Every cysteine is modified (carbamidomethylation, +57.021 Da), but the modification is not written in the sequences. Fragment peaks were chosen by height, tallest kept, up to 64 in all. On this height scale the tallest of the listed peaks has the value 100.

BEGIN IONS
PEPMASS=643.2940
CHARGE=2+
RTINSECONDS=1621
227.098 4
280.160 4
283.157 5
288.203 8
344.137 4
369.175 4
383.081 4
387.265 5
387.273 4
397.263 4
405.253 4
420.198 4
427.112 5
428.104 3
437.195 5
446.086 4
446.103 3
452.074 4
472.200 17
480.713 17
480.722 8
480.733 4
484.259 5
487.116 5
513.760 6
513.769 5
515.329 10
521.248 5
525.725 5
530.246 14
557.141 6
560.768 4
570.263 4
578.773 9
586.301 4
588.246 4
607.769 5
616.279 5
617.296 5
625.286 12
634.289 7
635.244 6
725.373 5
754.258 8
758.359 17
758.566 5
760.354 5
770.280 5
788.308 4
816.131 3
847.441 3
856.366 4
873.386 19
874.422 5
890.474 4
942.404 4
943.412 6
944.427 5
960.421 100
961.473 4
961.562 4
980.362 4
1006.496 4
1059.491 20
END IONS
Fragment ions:
  288.203 y2
  387.273 y3
  515.329 y4
  758.359 y5
  873.386 y6
  437.195 y6^2
  960.421 y7
  480.713 y7^2
  1059.491 y8
  530.246 y8^2
  578.773 y9^2
  856.366 y6-NH3
  942.404 y7-H2O
  472.200 y7-NH3^2
  570.263 y9-NH3^2
  634.289 p-H2O^2
  770.280 int PVSDY(+79.97)Q
Peptide matches:
1. EPVSDY(+79.97)QVLR (99%)
Theoretical neutral mass: 1284.5751 Da | Precursor mass error: -1.3 ppm | Intensity explained: 54% | Backbone bonds with an ion: 8 of 9 | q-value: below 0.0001 | Source protein: Transcription initiation factor TFIID subunit 8 (TAF8, Q7Z7C8) | Protein positions: 167-176 | Organism: Homo sapiens

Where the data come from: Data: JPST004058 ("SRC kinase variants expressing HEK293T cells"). The sample derives from Homo sapiens. Sample details: strain: HEK293T; material: cell lysate; extract: TiO2 phosphopeptide enrichment. Proteolysis: trypsin.